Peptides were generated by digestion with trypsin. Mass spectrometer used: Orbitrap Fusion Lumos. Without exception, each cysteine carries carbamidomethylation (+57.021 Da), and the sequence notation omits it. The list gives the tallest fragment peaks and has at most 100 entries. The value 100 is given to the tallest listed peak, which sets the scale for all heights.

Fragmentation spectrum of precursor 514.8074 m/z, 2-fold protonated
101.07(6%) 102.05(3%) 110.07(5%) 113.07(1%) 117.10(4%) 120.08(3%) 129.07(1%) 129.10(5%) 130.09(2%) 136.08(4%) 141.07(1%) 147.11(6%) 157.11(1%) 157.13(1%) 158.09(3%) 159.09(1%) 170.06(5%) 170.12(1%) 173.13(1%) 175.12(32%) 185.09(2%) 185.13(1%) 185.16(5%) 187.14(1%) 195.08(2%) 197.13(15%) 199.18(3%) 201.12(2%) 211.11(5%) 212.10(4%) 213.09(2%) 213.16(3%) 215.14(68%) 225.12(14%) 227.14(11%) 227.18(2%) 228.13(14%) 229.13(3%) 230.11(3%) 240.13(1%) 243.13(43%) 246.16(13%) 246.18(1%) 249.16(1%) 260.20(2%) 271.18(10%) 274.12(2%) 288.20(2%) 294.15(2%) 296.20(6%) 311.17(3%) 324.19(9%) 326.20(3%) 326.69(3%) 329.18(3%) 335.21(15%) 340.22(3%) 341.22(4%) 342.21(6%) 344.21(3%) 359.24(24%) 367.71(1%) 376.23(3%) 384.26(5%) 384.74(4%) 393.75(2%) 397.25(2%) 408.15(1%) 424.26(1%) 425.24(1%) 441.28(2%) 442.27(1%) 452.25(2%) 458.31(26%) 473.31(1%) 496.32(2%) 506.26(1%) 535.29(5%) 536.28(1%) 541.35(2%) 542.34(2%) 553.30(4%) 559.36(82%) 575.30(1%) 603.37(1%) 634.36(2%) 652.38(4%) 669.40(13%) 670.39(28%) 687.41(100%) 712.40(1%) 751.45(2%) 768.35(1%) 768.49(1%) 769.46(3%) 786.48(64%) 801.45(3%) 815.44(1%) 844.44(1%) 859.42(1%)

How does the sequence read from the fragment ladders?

Given a precursor m/z of 514.8074 and a charge of 2+, the neutral mass equals 1027.600 Da.

Start at 19.018 (water plus a proton) and follow the y series from the C-terminus:
y1 175.12: +156.10 = R
y2 246.16: +71.04 = A
y3 359.24: +113.08 = L/I
y4 458.31: +99.07 = V
y5 559.36: +101.05 = T
y6 687.41: +128.05 = Q
y7 786.48: +99.07 = V
From the final y ion to the full peptide (MH+): 242.13 = a mass that would fit E + L/I, or K + N

Combined: {242.13}VQTVLAR. These steps give only the mass of each gap. Any L could be I.

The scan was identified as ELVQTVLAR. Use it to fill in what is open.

242.13 = EL (calculated 242.127)
Its calculated mass is 1027.603 Da, and the precursor gives 1027.600.

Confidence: 0.99
Explained peaks:
- y1, 175.12
- y2, 246.16
- y3, 359.24
- y4, 458.31
- y5, 559.36
- y6, 687.41
- y6²⁺, 344.21
- y7, 786.48
- y7²⁺, 393.75
- b2, 243.13
- y1-H2O, 157.11
- y1-NH3, 158.09
- y2-NH3, 229.13
- y5-H2O, 541.35
- y5-H2O²⁺, 271.18
- y6-H2O, 669.40
- y6-H2O²⁺, 335.21
- y7-NH3, 769.46
- y7-H2O²⁺, 384.74
- b2-H2O, 225.12
- b3-H2O, 324.19
- b4-H2O, 452.25
- b5-H2O, 553.30
- a1, 102.05
- a2, 215.14
- internal LA-CO, 157.13
- internal TV-CO, 173.13
- internal LA, 185.13
- internal LV-CO, 185.16
- internal TV, 201.12
- internal QT-H2O, 212.10
- internal LV, 213.16
- internal VQ, 228.13
- internal QT, 230.11
- internal VQT-H2O, 311.17
- internal VQT, 329.18
- internal LVQ, 341.22
- internal LVQT, 442.27
- imm Q, 101.07